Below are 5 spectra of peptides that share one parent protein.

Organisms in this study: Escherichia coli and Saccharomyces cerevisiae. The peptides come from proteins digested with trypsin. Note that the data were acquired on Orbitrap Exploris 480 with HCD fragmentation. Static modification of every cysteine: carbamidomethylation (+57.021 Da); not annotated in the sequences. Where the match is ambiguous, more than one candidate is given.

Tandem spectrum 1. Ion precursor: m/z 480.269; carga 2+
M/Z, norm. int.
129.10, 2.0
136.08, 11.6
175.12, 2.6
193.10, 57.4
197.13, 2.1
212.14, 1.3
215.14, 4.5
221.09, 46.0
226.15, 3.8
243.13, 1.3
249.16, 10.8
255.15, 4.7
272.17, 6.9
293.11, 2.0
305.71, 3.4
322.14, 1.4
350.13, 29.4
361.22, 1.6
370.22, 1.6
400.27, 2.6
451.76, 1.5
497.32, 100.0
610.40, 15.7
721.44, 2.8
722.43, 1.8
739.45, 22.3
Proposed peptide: GYEIPKPR
Confidence: confident
Fragment ions:
- y4, 497.32
- a2, 193.10
- b2, 221.09
- b3, 350.13
- y6, 739.45
- y5, 610.40
- imm Y, 136.08
- y4++, 249.16
- y2, 272.17
- y2-NH3, 255.15
- EI-CO internal, 215.14
- PK internal, 226.15
- y5++, 305.71
- y6-H2O, 721.44
- y1, 175.12
- y3, 400.27
- YE internal, 293.11
- y6-H2O++, 361.22
- y6++, 370.22
- y7++, 451.76
- a3, 322.14
- EI internal, 243.13

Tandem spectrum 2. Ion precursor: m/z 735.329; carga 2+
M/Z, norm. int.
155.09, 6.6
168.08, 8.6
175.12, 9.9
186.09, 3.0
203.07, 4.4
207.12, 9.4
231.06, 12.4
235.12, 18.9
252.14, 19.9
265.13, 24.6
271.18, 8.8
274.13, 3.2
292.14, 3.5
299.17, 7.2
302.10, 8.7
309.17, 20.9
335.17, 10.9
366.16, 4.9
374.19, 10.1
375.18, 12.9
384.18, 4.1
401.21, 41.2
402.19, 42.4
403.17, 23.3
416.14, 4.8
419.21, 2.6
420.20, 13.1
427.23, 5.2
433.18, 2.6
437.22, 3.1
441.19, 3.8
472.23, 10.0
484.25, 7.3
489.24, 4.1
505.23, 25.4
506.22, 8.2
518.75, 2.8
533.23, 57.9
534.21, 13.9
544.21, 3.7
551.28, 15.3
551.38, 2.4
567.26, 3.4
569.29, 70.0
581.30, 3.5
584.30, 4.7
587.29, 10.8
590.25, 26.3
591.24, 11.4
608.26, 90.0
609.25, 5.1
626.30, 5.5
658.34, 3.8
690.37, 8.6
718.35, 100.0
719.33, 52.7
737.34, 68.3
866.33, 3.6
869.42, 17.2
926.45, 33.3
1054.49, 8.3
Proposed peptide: DDANQGPNAWPER
Confidence: fairly confident
Fragment ions:
- y4-H2O, 569.29
- y3, 401.21
- y8, 926.45
- y7, 869.42
- b2, 231.06
- y4, 587.29
- y1, 175.12
- b3, 302.10
- b4, 416.14
- a2, 203.07
- y3-NH3, 384.18
- y5, 658.34
- b9-NH3, 866.33
- y9-H2O++, 518.75

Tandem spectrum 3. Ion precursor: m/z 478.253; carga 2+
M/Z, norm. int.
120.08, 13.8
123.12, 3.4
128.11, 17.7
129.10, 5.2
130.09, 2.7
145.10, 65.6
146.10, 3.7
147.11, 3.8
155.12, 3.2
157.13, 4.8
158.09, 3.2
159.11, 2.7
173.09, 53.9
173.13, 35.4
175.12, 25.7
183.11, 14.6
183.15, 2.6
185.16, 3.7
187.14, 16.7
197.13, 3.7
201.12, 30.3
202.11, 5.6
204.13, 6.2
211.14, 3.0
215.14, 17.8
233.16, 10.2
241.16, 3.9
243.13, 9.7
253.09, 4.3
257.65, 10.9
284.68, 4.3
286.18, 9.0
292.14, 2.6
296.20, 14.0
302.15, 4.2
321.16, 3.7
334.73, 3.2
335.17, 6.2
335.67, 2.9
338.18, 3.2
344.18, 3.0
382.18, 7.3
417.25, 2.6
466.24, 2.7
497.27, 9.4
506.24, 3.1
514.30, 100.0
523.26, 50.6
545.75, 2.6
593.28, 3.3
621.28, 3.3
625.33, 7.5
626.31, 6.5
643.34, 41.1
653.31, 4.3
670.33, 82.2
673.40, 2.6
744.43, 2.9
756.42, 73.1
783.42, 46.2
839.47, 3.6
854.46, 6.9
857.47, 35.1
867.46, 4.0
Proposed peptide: TALFGQYR
Confidence: confident
Fragment ions:
- y5, 670.33
- a2, 145.10
- b2, 173.09
- y4, 523.26
- y6, 783.42
- y1, 175.12
- imm F, 120.08
- b3, 286.18
- y7, 854.46
- y5-NH3, 653.31
- y2-NH3, 321.16
- a2 iso1, 146.10
- y1-NH3, 158.09
- y2, 338.18
- y4-NH3, 506.24
- y5++, 335.67
- y3, 466.24

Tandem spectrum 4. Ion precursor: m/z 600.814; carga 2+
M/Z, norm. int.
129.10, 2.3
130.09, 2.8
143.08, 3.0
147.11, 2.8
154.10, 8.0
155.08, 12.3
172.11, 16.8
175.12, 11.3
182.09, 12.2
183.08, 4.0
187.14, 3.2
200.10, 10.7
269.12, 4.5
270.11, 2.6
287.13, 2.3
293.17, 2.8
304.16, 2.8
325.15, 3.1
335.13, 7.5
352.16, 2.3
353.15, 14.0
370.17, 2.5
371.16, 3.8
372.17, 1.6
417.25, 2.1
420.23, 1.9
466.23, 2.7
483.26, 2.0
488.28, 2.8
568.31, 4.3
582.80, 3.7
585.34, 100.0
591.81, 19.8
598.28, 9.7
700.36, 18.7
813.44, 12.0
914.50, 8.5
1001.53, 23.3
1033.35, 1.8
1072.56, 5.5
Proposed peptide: QASTLDPALER
Confidence: confident
Fragment ions:
- y5, 585.34
- y9, 1001.53
- parent-H2O++, 591.81
- y6, 700.36
- a2, 172.11
- b2-H2O, 182.09
- y7, 813.44
- y1, 175.12
- b2, 200.10
- b6-H2O, 598.28
- y8, 914.50
- y10, 1072.56
- b3-H2O, 269.12
- y5-NH3, 568.31
- b2-NH3, 183.08
- b4-NH3, 371.16
- y2, 304.16
- y4, 488.28
- y5++, 293.17
- b3-NH3, 270.11
- b4-H2O, 370.17
- b3, 287.13
- y3, 417.25
- b5-H2O, 483.26

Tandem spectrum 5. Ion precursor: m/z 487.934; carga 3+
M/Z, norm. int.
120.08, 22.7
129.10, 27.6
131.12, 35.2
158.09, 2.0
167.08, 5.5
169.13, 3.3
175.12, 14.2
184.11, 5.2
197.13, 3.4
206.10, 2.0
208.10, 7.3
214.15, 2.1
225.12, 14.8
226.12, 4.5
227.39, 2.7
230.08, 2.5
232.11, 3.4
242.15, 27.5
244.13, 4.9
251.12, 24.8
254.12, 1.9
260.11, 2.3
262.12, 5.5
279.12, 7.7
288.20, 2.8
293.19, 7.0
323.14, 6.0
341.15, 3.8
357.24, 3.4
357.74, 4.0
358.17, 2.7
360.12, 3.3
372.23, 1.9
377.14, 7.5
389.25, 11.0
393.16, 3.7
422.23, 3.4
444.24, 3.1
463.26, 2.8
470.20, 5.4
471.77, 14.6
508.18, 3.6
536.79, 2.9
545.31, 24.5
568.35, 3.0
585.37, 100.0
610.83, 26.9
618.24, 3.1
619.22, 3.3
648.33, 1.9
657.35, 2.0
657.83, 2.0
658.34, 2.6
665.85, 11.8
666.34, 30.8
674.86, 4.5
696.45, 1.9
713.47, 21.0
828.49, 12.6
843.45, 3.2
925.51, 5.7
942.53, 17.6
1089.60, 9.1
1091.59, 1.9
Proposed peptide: LQMFNDKPVTLR
Confidence: confident
Fragment ions:
- y5, 585.37
- y11-NH3++, 666.34
- b2, 242.15
- y10++, 610.83
- MF-CO internal, 251.12
- y9++, 545.31
- imm F, 120.08
- y6, 713.47
- y8, 942.53
- b2-NH3, 225.12
- y8++, 471.77
- y1, 175.12
- y7, 828.49
- y11-H2O++, 665.85
- y3, 389.25
- y9, 1089.60
- MF internal, 279.12
- FND internal, 377.14
- y5++, 293.19
- y8-NH3, 925.51
- FN internal, 262.12
- DK internal, 244.13
- y11++, 674.86
- MFN internal, 393.16
- MFND internal, 508.18
- PV internal, 197.13
- y6++, 357.24
- QM-CO internal, 232.11
- PV-CO internal, 169.13
- y5-NH3, 568.35
- y9-NH3++, 536.79
- y2, 288.20
- y8-NH3++, 463.26
- NDK internal, 358.17
- ND internal, 230.08
- QM internal, 260.11
- a2, 214.15
- y1-NH3, 158.09
- y3-NH3, 372.23

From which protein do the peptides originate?
Phosphoenolpyruvate-dependent phosphotransferase system (ptsP, P37177, Escherichia coli).

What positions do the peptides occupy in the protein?
TALFGQYR (160-167), QASTLDPALER (199-209), DDANQGPNAWPER (310-322), LQMFNDKPVTLR (487-498), GYEIPKPR (584-591).

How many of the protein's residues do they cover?
Covered residues: 52/748 (7%).